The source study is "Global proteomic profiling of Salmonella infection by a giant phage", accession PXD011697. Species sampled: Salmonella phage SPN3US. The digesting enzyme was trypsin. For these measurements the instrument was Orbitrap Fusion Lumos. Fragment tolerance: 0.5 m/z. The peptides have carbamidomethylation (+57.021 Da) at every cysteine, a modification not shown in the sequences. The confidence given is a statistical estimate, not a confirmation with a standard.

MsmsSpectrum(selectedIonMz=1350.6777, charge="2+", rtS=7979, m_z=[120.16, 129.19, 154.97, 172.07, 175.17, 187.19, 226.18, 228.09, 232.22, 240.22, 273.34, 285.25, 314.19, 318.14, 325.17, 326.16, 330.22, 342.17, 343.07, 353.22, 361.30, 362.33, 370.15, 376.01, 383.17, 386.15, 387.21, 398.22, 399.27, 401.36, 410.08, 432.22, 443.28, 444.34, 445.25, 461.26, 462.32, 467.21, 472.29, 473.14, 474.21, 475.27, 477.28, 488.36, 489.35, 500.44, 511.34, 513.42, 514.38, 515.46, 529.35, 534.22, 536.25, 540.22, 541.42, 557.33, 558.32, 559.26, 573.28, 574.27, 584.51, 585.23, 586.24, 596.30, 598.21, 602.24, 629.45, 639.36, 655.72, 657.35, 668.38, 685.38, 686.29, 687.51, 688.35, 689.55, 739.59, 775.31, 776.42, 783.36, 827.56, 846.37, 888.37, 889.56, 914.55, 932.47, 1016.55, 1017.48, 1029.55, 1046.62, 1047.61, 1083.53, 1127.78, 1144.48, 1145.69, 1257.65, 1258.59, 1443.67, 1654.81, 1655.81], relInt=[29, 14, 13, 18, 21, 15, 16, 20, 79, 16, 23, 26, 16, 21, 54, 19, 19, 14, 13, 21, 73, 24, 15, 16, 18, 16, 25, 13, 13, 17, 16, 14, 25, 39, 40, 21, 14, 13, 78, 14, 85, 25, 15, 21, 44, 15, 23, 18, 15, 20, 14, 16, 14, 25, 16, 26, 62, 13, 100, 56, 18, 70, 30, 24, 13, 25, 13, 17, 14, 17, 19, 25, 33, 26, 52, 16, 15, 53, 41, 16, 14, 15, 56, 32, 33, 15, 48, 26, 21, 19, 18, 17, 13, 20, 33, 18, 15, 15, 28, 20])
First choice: GNLGFLTDLDPDNALQQLSDVLEGR
Assignment confidence: 0.99
Modified residues: none; Formula: C116H186N32O42; Calculated mass: 2699.3402 Da; Backbone bonds with an ion: 17 of 24; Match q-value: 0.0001; Measured neutral mass: 2699.341 Da; Residues the ladder does not order: G1-N2, T7-D10, P11-A14
Annotation: 573.28 is y5+, 474.21 is y4+, 232.22 is y2+, 472.29 is b5-NH3+, 361.30 is y3+, 585.23 is b6-NH3+, 888.37 is y8+, 325.17 is b4-NH3+, 775.31 is y7+, 688.35 is y6+, 1016.55 is y9+, 489.35 is b5+, 914.55 is b9-NH3+, 686.29 is b7-NH3+, 889.56 is y8+ isotope, 586.24 is b6-NH3+ isotope, 120.16 is Imm-F, 1654.81 is y15+, 285.25 is b3+, 1017.48 is y9+ isotope, 602.24 is b6+, 685.38 is b7-H2O+, 475.27 is y4+ isotope, 362.33 is y3+ isotope, 461.26 is a5+, 175.17 is y1+, 1029.55 is b10-NH3+, 1655.81 is y15+ isotope, 1144.48 is y10+, 1046.62 is b10+, 172.07 is b2+, 1257.65 is y11+, 689.55 is y6+ isotope, 314.19 is a4+, 1443.67 is b14+, 342.17 is b4+, 473.14 is b5-NH3+ isotope, 154.97 is b2-NH3+